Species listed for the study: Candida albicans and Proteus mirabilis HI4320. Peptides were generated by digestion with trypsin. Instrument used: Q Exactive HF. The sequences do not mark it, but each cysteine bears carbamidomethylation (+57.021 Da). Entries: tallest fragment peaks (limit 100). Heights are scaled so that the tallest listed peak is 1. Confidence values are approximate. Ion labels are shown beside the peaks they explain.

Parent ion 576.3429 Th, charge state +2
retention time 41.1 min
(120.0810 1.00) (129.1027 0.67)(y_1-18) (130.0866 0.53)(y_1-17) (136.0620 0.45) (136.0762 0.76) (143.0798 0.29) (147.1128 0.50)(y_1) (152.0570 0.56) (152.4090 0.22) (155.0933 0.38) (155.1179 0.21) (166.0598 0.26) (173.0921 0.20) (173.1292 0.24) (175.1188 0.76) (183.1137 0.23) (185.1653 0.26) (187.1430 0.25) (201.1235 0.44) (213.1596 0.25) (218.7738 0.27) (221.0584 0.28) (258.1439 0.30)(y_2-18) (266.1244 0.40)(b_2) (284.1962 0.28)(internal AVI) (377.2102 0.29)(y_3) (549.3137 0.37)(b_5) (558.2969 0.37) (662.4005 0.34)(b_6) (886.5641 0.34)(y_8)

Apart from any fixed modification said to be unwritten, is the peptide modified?
Nope.

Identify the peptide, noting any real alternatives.
1) HQAVILLTEK [99%]

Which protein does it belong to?
Universal stress protein (PMI1611, B4EYJ6, Proteus mirabilis), residues 64 to 73.